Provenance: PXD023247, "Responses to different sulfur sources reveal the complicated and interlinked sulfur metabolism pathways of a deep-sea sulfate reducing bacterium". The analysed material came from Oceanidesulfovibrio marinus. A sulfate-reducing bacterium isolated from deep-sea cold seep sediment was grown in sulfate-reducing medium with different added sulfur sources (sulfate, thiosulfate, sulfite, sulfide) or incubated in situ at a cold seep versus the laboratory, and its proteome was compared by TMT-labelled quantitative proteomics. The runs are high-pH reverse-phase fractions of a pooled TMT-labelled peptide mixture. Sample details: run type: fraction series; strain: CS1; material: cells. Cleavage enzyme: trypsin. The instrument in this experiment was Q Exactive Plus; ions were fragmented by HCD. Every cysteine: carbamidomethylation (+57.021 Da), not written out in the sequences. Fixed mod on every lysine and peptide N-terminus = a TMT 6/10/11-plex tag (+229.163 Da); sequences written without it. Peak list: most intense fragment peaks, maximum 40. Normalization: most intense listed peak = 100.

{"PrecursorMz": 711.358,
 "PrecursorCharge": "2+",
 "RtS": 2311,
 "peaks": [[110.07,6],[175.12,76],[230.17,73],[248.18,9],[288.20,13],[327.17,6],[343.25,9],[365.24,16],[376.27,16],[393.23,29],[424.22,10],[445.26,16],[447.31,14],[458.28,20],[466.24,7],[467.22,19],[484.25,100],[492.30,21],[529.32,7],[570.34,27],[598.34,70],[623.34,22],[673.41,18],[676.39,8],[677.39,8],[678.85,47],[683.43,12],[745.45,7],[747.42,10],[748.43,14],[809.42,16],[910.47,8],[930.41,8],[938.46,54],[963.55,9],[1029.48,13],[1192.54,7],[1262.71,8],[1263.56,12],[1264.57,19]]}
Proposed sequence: YVMWEPPDR (99%)
Modified residues: only the fixed ones; Formula: C63[13C]4H97N14[15N]O17S; Monoisotopic mass: 1420.7012 Da; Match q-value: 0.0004; Peptide ends: one end was not made by the enzyme; Stretches of unproven order: P6-D8
Identified fragments:
* 175.12 = y(1)
* 230.17 = tag ion
* 365.24 = a(1)
* 393.23 = b(1)
* 466.24 = y(4)-H2O
* 467.22 = y(4)-NH3
* 484.25 = y(4)
* 492.30 = b(2)
* 623.34 = b(3)
* 809.42 = b(4)
* 910.47 = a(5)
* 930.41 = y(7)
* 938.46 = b(5)
* 1029.48 = y(8)